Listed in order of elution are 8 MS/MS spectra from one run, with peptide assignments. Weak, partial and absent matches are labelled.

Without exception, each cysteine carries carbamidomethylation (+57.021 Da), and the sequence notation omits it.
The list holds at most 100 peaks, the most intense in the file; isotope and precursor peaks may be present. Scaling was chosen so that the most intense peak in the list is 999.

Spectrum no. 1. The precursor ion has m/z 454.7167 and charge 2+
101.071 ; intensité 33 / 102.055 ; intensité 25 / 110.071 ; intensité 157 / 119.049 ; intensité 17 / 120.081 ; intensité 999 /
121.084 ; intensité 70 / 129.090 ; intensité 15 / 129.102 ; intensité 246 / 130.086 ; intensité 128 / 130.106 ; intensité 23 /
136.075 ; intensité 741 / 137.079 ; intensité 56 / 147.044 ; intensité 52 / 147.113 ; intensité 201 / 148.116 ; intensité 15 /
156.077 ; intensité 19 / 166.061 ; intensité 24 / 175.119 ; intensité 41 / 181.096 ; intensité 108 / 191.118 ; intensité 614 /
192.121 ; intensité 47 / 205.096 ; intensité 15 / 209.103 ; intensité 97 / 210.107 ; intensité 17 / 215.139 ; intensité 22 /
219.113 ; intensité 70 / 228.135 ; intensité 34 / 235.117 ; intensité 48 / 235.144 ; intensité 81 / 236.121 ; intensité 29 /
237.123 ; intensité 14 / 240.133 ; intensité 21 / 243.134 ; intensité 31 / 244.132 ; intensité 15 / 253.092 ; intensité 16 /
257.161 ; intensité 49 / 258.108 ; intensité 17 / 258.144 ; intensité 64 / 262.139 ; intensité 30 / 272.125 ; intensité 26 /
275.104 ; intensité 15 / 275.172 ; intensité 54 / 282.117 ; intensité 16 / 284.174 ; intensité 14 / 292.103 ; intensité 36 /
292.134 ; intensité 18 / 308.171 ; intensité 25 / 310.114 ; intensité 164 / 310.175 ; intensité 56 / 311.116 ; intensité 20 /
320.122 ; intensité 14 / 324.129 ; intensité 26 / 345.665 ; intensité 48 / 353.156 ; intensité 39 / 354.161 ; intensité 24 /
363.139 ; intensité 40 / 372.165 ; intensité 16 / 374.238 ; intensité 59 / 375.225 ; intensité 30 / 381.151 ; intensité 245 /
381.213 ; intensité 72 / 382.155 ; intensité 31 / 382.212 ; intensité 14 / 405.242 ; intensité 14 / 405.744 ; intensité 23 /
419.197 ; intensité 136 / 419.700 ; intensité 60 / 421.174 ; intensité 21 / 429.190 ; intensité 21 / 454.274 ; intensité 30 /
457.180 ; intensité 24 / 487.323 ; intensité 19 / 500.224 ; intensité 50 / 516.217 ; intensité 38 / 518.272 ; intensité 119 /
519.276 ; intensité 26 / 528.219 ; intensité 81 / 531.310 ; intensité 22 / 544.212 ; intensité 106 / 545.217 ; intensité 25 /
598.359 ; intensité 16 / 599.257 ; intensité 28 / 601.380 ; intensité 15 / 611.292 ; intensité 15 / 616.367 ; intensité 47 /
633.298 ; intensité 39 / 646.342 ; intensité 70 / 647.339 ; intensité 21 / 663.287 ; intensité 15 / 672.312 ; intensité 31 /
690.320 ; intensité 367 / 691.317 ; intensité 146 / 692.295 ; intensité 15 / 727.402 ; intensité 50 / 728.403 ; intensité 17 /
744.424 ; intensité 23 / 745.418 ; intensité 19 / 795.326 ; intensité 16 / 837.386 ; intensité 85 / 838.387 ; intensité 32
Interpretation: AFGDHAYK (0.99)
Stretches of unproven order: none
Explained peaks: 147.11 (y1) | 310.18 (y2) | 381.21 (y3) | 518.27 (y4) | 633.30 (y5) | 690.32 (y6) | 345.67 (y6^2+) | 837.39 (y7) | 419.20 (y7^2+) | 219.11 (b2) | 528.22 (b5) | 599.26 (b6) | 129.10 (y1-H2O) | 130.09 (y1-NH3) | 672.31 (y6-H2O) | 191.12 (a2) | 500.22 (a5) | 205.10 (internal FG) | 209.10 (internal HA) | 253.09 (internal DH) | 310.11 (internal GDH) | 320.12 (internal FGD) | 324.13 (internal DHA) | 372.17 (internal HAY) | 381.15 (internal GDHA) | 457.18 (internal FGDH) | 110.07 (imm H) | 120.08 (imm F) | 136.08 (imm Y) | 121.08 (imm F isotope) | 130.11 (y1-H2O isotope) | 137.08 (imm Y isotope) | 148.12 (y1 isotope) | 192.12 (a2 isotope) | 210.11 (internal HA isotope) | 311.12 (internal GDH isotope) | 382.16 (internal GDHA isotope) | 419.70 (y7^2+ isotope) | 519.28 (y4 isotope) | 691.32 (y6 isotope) | 838.39 (y7 isotope)

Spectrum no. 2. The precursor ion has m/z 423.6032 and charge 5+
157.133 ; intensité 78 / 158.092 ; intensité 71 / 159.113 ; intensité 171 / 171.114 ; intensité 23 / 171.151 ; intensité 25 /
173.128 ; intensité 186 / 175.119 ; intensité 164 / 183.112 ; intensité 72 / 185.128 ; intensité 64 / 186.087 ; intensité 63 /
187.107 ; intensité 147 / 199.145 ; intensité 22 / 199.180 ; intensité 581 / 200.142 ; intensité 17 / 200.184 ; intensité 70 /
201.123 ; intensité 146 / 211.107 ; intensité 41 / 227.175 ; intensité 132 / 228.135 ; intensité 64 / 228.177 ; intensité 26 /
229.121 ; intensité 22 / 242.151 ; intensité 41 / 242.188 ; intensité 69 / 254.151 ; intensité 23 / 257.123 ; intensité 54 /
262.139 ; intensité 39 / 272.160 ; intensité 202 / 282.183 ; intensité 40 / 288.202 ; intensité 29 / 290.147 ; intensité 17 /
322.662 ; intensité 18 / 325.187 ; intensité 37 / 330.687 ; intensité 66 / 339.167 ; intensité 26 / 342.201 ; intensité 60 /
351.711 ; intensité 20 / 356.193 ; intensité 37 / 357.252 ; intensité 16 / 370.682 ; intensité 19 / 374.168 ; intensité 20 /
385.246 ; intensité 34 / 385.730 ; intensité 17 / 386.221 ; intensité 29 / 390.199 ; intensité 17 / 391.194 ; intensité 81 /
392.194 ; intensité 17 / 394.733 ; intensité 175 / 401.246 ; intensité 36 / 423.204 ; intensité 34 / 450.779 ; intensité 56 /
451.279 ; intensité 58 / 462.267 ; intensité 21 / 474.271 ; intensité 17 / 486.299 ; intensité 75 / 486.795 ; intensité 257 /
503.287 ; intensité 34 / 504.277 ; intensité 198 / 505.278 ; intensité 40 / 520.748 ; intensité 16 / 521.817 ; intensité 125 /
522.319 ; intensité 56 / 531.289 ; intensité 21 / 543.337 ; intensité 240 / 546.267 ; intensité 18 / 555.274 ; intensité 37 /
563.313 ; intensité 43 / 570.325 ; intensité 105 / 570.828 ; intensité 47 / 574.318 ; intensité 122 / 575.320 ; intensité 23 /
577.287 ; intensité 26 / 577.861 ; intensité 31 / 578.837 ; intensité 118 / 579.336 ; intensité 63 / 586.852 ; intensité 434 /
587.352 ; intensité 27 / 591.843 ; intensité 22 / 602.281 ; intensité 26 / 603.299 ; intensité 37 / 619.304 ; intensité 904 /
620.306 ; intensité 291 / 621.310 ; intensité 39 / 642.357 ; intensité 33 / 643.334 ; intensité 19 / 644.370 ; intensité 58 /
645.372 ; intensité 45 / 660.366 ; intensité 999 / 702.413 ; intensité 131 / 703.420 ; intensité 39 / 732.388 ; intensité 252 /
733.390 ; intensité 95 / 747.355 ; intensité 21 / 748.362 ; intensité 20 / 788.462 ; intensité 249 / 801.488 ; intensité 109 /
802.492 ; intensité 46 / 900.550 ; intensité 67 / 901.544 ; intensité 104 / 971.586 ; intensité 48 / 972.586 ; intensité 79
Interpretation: no confident match

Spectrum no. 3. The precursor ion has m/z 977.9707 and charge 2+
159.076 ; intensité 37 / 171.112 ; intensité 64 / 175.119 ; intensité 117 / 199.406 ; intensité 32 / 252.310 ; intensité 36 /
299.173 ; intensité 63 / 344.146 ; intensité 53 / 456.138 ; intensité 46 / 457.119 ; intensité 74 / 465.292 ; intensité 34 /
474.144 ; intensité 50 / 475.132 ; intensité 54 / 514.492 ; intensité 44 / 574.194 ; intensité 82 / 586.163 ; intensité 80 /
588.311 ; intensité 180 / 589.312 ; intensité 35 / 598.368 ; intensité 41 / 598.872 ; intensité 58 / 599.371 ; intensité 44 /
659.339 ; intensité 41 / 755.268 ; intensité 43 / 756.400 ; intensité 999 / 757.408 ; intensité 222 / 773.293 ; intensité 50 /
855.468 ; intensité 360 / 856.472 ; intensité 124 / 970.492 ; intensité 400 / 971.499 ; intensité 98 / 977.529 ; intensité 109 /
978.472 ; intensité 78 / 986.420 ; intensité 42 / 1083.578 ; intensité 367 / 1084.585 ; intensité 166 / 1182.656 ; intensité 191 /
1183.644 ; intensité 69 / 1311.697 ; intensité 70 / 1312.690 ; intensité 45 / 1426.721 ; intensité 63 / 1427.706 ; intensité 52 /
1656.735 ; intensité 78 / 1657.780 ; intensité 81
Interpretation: VAQN[Deamidated]DDEVIDVPAPSSAAR (0.85) or something else (0.15)
Stretches of unproven order: V1-A2, N4-D5, P14-A18
Explained peaks: 175.12 (y1) | 588.31 (y6) | 659.34 (y7) | 756.40 (y8) | 855.47 (y9) | 970.49 (y10) | 1083.58 (y11) | 1182.66 (y12) | 1311.70 (y13) | 1426.72 (y14) | 171.11 (b2) | 299.17 (b3) | 773.29 (b7) | 159.08 (internal SA) | 344.15 (internal DEV) | 474.14 (internal QN[Deamidated]DD) | 475.13 (internal N[Deamidated]DDE) | 589.31 (y6 isotope) | 757.41 (y8 isotope) | 856.47 (y9 isotope) | 971.50 (y10 isotope) | 1084.59 (y11 isotope) | 1312.69 (y13 isotope)

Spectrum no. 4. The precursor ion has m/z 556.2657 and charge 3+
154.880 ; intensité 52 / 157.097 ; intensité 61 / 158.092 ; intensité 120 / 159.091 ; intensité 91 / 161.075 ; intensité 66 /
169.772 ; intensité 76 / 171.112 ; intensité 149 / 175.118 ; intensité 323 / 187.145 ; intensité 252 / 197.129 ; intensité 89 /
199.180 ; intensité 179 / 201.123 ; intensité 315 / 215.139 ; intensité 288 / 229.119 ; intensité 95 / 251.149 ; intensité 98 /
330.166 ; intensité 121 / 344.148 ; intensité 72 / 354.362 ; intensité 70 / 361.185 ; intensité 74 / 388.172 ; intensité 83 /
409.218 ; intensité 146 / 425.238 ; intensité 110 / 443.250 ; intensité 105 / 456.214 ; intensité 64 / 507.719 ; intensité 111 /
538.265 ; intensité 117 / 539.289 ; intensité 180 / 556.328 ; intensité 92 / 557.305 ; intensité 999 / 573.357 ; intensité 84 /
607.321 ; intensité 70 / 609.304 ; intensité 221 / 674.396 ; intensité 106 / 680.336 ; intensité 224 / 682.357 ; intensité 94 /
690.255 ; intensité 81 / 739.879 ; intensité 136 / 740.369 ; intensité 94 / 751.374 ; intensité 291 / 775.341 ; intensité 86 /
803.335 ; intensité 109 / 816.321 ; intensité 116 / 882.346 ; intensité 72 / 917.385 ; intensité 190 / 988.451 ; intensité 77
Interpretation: GMN[Deamidated]DRDLLAAAEYAR (0.98)
Stretches of unproven order: G1-M2, D4-D6, Y13-A14
Explained peaks: 175.12 (y1) | 409.22 (y3) | 538.27 (y4) | 609.30 (y5) | 680.34 (y6) | 751.37 (y7) | 682.36 (y12^2+) | 739.88 (y13^2+) | 690.26 (b6) | 803.34 (b7) | 158.09 (y1-NH3) | 161.08 (a2) | 775.34 (a7)

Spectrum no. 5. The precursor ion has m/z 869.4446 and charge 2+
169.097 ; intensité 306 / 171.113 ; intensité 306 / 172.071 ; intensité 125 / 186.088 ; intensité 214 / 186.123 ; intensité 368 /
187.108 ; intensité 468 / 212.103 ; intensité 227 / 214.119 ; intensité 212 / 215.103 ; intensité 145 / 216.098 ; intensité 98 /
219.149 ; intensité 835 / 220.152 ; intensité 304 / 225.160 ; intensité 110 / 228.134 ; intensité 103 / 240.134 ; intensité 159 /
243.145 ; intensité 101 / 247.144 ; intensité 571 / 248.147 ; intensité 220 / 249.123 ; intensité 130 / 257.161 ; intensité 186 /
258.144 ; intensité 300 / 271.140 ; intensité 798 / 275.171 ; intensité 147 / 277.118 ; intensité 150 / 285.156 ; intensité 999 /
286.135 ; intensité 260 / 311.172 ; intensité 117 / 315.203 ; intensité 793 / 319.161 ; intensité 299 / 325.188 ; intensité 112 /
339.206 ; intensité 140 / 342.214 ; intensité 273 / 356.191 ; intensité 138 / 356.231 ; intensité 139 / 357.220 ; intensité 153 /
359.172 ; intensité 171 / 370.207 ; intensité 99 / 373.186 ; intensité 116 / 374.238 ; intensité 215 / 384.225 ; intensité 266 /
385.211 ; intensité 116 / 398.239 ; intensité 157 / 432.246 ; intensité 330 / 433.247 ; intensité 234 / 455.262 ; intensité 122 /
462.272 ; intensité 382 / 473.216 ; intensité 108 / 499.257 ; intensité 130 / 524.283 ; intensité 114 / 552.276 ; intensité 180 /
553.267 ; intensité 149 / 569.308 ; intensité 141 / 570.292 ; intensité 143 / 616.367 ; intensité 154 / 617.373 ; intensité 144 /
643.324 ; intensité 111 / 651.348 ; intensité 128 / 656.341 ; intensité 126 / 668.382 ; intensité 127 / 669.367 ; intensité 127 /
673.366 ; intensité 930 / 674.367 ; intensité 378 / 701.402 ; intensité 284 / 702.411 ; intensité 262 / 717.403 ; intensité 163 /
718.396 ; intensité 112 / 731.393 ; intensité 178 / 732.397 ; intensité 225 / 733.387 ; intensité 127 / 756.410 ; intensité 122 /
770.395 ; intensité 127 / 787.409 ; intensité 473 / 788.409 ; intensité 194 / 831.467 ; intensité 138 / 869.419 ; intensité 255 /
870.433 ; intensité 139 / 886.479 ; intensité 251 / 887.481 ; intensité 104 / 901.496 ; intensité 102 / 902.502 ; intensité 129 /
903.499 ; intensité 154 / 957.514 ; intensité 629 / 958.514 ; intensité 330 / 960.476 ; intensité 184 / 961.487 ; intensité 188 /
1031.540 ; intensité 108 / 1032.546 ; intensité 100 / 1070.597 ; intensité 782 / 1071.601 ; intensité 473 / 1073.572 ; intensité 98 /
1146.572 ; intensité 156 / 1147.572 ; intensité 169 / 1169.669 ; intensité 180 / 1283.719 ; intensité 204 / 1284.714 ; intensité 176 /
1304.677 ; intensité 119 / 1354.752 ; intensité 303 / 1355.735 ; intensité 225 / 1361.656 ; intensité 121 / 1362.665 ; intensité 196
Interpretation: VGNVFM[Oxidation]IGSDPMVVQK with an M+1 precursor (0.80) or something else (0.20)
Explained peaks: 275.17 (y2) | 374.24 (y3) | 701.40 (y6) | 960.48 (y9) | 1073.57 (y10) | 271.14 (b3) | 370.21 (b4) | 257.16 (y2-H2O) | 258.14 (y2-NH3) | 356.23 (y3-H2O) | 499.26 (b5-H2O) | 243.15 (a3) | 342.21 (a4) | 702.41 (y6 isotope) | 961.49 (y9 isotope)

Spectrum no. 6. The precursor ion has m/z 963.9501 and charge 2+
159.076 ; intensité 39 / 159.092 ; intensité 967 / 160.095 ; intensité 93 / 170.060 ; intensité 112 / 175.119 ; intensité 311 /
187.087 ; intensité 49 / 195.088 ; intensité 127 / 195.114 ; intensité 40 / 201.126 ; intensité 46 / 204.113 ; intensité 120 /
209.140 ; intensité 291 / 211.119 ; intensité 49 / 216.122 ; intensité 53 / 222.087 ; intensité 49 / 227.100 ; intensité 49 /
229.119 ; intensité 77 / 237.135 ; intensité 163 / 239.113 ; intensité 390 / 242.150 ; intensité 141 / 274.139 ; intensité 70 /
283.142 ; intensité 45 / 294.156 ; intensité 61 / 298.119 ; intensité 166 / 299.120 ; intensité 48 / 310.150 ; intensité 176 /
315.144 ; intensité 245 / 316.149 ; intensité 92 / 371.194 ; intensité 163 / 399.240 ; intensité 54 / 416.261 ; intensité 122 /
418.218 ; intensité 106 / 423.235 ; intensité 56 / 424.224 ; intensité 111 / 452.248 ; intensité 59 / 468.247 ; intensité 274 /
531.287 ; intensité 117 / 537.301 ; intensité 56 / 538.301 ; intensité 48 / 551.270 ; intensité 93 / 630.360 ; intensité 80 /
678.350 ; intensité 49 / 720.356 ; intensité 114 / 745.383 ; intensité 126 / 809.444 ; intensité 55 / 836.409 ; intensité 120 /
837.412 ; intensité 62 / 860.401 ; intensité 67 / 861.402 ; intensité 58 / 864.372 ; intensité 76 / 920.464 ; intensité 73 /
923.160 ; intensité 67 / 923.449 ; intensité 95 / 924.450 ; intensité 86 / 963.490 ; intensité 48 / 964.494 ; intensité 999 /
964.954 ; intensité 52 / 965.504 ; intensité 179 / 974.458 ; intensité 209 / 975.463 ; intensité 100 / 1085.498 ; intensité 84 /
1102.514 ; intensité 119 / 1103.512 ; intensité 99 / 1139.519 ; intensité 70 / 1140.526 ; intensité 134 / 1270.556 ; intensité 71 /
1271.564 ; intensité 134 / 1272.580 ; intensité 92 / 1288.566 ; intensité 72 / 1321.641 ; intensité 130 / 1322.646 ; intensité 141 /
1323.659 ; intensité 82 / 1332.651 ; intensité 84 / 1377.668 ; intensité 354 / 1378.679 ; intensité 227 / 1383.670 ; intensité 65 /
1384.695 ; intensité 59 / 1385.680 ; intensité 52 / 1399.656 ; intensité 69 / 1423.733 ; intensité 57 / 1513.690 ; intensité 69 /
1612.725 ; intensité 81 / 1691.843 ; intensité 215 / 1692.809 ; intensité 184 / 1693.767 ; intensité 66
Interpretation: WQVEIMSESPSDLGGYK with an M+1 precursor (0.95)
Stretches of unproven order: W1-Q2, V3-E4, S7-E8, P10-D12, G14-K17
Explained peaks: 424.22 (y4) | 537.30 (y5) | 836.41 (y8) | 923.45 (y9) | 1139.52 (y11) | 1270.56 (y12) | 1383.67 (y13) | 315.14 (b2) | 298.12 (b2-NH3) | 316.15 (internal SDL) | 159.09 (imm W) | 160.10 (imm W isotope) | 299.12 (b2-NH3 isotope) | 538.30 (y5 isotope) | 837.41 (y8 isotope) | 924.45 (y9 isotope) | 1140.53 (y11 isotope) | 1271.56 (y12 isotope)

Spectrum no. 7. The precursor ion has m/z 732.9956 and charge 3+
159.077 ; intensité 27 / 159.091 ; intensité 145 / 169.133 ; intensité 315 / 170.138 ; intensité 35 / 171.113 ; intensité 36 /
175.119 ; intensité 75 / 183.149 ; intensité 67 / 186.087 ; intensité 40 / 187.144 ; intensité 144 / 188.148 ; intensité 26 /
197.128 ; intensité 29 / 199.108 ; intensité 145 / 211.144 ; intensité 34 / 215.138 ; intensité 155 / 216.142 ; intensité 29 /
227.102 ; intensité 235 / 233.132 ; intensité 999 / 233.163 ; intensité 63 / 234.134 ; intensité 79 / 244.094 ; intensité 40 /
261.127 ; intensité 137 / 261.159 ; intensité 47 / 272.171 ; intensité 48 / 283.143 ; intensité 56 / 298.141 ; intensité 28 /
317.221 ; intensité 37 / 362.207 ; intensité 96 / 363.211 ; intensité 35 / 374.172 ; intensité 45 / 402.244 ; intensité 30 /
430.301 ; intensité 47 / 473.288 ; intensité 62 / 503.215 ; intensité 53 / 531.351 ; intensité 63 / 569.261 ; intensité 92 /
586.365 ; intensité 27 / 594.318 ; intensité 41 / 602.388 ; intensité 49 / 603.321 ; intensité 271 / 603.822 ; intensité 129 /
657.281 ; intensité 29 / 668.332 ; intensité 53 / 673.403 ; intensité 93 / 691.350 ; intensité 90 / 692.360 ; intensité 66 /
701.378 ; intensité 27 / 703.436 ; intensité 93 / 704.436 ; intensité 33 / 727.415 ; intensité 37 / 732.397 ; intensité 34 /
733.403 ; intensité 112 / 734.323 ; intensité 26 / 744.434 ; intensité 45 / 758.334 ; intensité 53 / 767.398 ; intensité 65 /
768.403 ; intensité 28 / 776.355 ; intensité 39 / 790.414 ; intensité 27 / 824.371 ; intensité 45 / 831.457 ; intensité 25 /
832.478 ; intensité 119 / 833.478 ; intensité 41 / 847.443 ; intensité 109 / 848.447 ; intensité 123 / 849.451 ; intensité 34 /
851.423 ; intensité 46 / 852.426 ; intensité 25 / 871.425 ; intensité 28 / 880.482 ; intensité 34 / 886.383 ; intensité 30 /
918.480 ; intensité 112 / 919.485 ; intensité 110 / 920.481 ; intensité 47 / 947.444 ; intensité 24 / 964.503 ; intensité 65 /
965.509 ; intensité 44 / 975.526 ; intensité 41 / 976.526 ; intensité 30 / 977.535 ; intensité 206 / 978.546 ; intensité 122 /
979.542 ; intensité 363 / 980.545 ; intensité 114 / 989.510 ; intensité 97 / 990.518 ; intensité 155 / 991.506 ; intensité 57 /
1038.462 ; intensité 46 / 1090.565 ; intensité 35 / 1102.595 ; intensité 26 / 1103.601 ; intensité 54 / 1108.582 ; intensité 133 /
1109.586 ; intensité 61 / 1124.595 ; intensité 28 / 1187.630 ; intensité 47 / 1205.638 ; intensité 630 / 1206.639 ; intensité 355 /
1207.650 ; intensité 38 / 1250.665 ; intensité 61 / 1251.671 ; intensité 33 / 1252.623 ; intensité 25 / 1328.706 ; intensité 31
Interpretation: FYN[Deamidated]GECAMFTGSSASLANIR (0.80) or something else (0.20)
Explained peaks: 175.12 (y1) | 402.24 (y3) | 473.29 (y4) | 586.37 (y5) | 673.40 (y6) | 744.43 (y7) | 831.46 (y8) | 918.48 (y9) | 975.53 (y10) | 727.42 (y7-NH3) | 1205.64 (y12-H2O) | 603.32 (y12-H2O^2+) | 283.14 (a2) | 603.82 (y12-H2O^2+ isotope) | 919.49 (y9 isotope) | 920.48 (y9 2nd isotope) | 976.53 (y10 isotope) | 1206.64 (y12-H2O isotope) | 1207.65 (y12-H2O 2nd isotope)

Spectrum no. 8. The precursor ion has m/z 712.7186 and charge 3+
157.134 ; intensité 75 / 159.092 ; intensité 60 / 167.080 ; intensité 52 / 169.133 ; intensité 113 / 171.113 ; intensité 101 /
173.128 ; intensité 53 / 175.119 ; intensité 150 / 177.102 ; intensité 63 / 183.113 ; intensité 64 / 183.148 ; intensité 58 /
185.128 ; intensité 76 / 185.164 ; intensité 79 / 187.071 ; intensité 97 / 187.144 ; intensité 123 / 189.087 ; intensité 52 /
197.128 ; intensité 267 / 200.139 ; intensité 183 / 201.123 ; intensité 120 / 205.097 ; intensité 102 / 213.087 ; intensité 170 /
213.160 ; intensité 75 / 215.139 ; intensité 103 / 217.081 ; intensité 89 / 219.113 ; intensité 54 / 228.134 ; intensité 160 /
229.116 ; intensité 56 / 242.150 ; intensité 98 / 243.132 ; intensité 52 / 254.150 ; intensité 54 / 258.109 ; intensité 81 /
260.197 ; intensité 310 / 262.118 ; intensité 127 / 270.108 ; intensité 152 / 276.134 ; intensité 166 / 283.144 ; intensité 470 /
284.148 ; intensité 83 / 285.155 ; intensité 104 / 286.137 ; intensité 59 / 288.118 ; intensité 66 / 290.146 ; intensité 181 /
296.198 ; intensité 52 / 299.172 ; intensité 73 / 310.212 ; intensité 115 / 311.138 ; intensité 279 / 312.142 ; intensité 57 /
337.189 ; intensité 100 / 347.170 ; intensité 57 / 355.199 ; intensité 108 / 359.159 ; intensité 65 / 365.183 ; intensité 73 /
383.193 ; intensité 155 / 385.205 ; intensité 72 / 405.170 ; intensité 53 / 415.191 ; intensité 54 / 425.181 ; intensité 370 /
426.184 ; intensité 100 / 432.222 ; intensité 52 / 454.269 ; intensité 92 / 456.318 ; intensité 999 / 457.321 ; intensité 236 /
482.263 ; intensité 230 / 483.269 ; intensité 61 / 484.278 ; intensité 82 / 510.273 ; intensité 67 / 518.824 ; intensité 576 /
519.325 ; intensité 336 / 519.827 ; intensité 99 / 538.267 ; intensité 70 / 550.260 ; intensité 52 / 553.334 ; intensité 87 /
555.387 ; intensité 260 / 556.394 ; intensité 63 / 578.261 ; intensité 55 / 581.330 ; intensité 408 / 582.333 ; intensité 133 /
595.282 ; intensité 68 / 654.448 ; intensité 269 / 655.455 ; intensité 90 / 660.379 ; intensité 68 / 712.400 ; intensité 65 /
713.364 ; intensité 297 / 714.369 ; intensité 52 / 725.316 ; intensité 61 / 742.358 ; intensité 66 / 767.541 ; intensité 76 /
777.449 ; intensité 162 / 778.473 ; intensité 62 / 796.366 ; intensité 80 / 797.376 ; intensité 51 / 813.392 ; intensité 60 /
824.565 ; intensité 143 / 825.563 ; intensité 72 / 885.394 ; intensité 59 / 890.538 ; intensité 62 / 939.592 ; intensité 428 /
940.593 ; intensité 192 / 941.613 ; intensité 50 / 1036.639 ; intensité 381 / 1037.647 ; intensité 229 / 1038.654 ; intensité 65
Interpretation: YFNIGFAADTPN[Deamidated]GLVVPVIK (0.90)
Stretches of unproven order: Y1-F2, A8-T10, P17-V18, I19-K20
Explained peaks: 260.20 (y2) | 456.32 (y4) | 555.39 (y5) | 654.45 (y6) | 767.54 (y7) | 824.57 (y8) | 939.59 (y9) | 1036.64 (y10) | 518.82 (y10^2+) | 311.14 (b2) | 425.18 (b3) | 538.27 (b4) | 595.28 (b5) | 742.36 (b6) | 813.39 (b7) | 578.26 (b5-NH3) | 796.37 (b7-NH3) | 283.14 (a2) | 510.27 (a4) | 169.13 (internal VP-CO) | 171.11 (internal IG) | 177.10 (internal GF-CO) | 185.16 (internal LV-CO) | 187.07 (internal AD) | 189.09 (internal DT-CO) | 197.13 (internal VP) | 200.14 (internal NI-CO) | 205.10 (internal GF) | 213.09 (internal PN[Deamidated]) | 213.16 (internal LV) | 217.08 (internal DT) | 219.11 (internal FA) | 228.13 (internal NI) | 258.11 (internal AAD) | 262.12 (internal FN) | 270.11 (internal PN[Deamidated]G) | 276.13 (internal GFA) | 285.16 (internal NIG) | 286.14 (internal N[Deamidated]GL) | 288.12 (internal ADT) | 296.20 (internal VVP) | 310.21 (internal PVI) | 347.17 (internal GFAA) | 359.16 (internal AADT) | 383.19 (internal PN[Deamidated]GL) | 385.21 (internal N[Deamidated]GLV) | 432.22 (internal FNIG) | 482.26 (internal PN[Deamidated]GLV) | 581.33 (internal PN[Deamidated]GLVV) | 284.15 (a2 isotope) | 312.14 (b2 isotope) | 426.18 (b3 isotope) | 457.32 (y4 isotope) | 483.27 (internal PN[Deamidated]GLV isotope) | 519.33 (y10^2+ isotope) | 519.83 (y10^2+ 2nd isotope) | 556.39 (y5 isotope) | 582.33 (internal PN[Deamidated]GLVV isotope) | 655.46 (y6 isotope) | 825.56 (y8 isotope) | 940.59 (y9 isotope) | 1037.65 (y10 isotope) | 1038.65 (y10 2nd isotope)

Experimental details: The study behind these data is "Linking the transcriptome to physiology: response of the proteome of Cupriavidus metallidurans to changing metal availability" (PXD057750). Sample: Cupriavidus metallidurans CH34. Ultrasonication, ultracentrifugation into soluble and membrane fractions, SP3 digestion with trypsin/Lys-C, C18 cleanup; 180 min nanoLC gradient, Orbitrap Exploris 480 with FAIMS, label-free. Conditions of this sample: medium: Tris-buffered mineral salt medium with sodium gluconate. Digestion of the proteins employed trypsin. Acquired on Orbitrap Exploris 480 with HCD.